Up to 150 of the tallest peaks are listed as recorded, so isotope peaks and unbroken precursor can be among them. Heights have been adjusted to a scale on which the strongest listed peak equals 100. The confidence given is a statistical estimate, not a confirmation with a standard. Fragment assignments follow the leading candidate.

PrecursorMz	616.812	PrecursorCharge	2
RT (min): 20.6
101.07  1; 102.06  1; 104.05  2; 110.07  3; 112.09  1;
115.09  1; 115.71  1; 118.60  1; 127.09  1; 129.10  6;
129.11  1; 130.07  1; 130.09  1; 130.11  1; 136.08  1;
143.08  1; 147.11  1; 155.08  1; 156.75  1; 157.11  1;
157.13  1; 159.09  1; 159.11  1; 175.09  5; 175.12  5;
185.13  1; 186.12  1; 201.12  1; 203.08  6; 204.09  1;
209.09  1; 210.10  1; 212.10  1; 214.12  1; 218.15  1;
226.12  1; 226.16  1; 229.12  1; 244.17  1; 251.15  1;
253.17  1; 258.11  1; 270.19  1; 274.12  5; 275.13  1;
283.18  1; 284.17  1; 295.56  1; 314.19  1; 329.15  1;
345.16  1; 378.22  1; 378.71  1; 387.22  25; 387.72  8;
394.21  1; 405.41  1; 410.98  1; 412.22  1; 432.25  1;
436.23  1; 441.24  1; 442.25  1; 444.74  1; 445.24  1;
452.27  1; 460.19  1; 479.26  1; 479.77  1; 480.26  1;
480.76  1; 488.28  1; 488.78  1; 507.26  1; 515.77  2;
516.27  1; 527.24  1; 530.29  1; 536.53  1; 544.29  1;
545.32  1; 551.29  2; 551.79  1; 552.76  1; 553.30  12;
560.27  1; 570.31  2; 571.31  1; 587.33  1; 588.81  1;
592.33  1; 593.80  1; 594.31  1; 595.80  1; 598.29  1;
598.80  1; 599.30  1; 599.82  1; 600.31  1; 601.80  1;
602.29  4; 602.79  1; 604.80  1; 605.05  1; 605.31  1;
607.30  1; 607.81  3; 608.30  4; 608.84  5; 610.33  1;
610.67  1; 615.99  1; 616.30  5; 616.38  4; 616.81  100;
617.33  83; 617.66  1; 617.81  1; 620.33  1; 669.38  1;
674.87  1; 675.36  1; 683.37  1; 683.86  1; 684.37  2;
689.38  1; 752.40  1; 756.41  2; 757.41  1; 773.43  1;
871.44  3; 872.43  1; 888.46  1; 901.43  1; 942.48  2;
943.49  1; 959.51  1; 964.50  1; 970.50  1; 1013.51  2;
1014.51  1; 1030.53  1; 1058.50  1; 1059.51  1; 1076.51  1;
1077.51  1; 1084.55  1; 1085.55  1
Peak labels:
101.07  immonium Q
104.05  immonium M
112.09  immonium R-NH3
115.09  internal-AA-CO
129.11  immonium R
143.08  internal-AA
157.11  y1-H2O
175.09  a2
175.12  y1
203.08  b2
204.09  b2 M+1
214.12  internal-AAA
258.11  internal-AAD
274.12  b3
275.13  b3 M+1
314.19  y2-NH3
329.15  internal-AAAD
345.16  b4
378.22  y6-H2O(2+)
378.71  y6-NH3(2+)
387.22  y6(2+)
387.72  y6(2+) M+1
436.23  y7-NH3(2+)
442.25  y3-NH3
444.74  y7(2+)
445.24  y7(2+) M+1
460.19  b5
480.26  y8(2+)
480.76  y8(2+) M+1
507.26  y9-NH3(2+)
515.77  y9(2+)
516.27  y9(2+) M+1
551.29  y10(2+)
551.79  y10(2+) M+1
570.31  y4-NH3
571.31  y4-NH3 M+1
587.33  y4
607.81  prec-H2O(2+)
608.30  prec-NH3(2+)
616.81  prec(2+)
669.38  y5-NH3
756.41  y6-NH3
757.41  y6-NH3 M+1
773.43  y6
871.44  y7-NH3
888.46  y7
942.48  y8-NH3
943.49  y8-NH3 M+1
959.51  y8
1013.51  y9-NH3
1014.51  y9-NH3 M+1
1030.53  y9
1058.50  b10
1059.51  b10 M+1
1084.55  y10-NH3
1085.55  y10-NH3 M+1
Match: MAAADSVQQRR
Certainty: 99%
Lower-ranked matches: none
PTMs: none
Calculated monoisotopic mass: 1231.6092 Da
Share of listed intensity explained: 54%
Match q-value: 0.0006
Protein: Serine/arginine repetitive matrix protein 1 (Srrm1, Q52KI8)
Order not fixed by the main ion series: S6-V7, Q8-R10

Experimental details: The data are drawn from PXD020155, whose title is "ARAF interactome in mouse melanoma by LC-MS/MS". The sample under study is from Mus musculus. Sample details: strain: NRAS-mutated mouse melanoma cells; material: cultured melanoma cells; medium: HAM F-12 with 10% fetal bovine serum; extract: anti-ARAF immunoprecipitation, on-bead tryptic digest. Proteins were subjected to digestion with trypsin. The peptide ions were fragmented by HCD; the mass spectrometer was Q Exactive HF-X.